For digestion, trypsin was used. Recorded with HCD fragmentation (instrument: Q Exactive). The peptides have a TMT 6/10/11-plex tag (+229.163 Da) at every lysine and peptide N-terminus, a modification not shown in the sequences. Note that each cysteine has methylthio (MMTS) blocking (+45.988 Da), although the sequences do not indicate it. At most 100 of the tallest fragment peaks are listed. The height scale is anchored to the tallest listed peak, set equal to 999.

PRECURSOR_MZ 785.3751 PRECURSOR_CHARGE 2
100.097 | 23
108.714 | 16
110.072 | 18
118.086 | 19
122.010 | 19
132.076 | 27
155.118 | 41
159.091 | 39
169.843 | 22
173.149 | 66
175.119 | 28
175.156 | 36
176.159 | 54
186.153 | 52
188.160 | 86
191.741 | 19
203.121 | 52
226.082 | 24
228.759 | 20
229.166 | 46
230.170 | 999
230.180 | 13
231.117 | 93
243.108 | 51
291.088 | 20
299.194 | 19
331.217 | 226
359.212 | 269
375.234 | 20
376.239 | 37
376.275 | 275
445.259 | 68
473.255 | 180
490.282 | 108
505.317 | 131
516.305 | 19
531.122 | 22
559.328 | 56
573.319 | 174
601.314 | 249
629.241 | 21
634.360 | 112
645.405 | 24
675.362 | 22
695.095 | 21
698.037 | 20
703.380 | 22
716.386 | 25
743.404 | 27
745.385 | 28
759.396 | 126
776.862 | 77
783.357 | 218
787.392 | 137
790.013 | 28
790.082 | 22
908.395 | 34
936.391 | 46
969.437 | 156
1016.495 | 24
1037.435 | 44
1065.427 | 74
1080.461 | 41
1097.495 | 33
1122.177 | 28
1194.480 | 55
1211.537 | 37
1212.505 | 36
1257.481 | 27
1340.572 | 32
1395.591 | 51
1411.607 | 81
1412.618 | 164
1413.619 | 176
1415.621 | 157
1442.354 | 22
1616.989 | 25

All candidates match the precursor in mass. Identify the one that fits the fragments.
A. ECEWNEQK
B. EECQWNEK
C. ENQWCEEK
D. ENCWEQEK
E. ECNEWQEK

The answer is C, ENQWCEEK.

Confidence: 0.99
Annotated peaks: intact tag = 230.170, y1 = 376.275, b1 = 359.212, b3 = 601.314, a1 = 331.217, y4 = 783.357, b2 = 473.255, a3 = 573.319, y5 = 969.437, b4 = 787.392, y2 = 505.317, a4 = 759.396, y3 = 634.360, precursor-NH3++ = 776.862, b6 = 1065.427, a2 = 445.259, b7 = 1194.480, int. NQ = 243.108, b5 = 936.391, a6 = 1037.435, y6-NH3 = 1080.461, W immonium = 159.091, y7 = 1211.537, a5 = 908.395, y6 = 1097.495